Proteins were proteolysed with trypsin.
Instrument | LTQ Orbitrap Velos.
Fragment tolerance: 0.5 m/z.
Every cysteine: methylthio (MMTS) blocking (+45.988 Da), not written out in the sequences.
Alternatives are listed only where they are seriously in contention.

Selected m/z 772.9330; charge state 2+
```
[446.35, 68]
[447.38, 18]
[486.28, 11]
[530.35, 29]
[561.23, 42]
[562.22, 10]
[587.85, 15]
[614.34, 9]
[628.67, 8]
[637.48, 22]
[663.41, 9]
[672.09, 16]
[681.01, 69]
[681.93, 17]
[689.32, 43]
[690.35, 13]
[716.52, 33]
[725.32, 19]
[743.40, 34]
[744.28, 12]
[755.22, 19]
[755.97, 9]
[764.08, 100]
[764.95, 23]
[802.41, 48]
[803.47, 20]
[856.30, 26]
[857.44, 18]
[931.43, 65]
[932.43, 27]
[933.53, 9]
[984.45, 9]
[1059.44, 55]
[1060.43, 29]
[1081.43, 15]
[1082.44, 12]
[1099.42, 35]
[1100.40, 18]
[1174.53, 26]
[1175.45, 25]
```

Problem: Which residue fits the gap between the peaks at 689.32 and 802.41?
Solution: A residue mass of 113.08, that of leucine or isoleucine (L/I), matches the observed gap of 113.09.

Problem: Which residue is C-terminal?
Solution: Arginine [R].

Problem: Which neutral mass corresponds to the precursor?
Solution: By the relation M = (m/z − 1.00728) × 2, M is 1543.851 Da.

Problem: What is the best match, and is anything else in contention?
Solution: LASVDKEIKDSLAR [almost certain, 99%]

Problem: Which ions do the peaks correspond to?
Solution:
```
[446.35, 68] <y4>
[447.38, 18] <y4 13C>
[486.28, 11] <b5>
[530.35, 29] <y9++>
[561.23, 42] <y5>
[562.22, 10] <y5 13C>
[587.85, 15] <y10++>
[614.34, 9] <b6>
[628.67, 8] <?>
[637.48, 22] <y11++>
[663.41, 9] <?>
[672.09, 16] <?>
[681.01, 69] <y12++>
[681.93, 17] <?>
[689.32, 43] <y6>
[690.35, 13] <y6 13C>
[716.52, 33] <y13++>
[725.32, 19] <b7-H2O>
[743.40, 34] <b7>
[744.28, 12] <b7 13C>
[755.22, 19] <?>
[755.97, 9] <?>
[764.08, 100] <precursor-H2O++>
[764.95, 23] <?>
[802.41, 48] <y7>
[803.47, 20] <y7 13C>
[856.30, 26] <b8>
[857.44, 18] <b8 13C>
[931.43, 65] <y8>
[932.43, 27] <y8 13C>
[933.53, 9] <?>
[984.45, 9] <b9>
[1059.44, 55] <y9>
[1060.43, 29] <y9 13C>
[1081.43, 15] <b10-H2O>
[1082.44, 12] <b10-H2O 13C>
[1099.42, 35] <b10>
[1100.40, 18] <b10 13C>
[1174.53, 26] <y10>
[1175.45, 25] <?>
```

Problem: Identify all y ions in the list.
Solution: y4, y5, y6, y7, y8, y9, y10, y11, y12 and y13.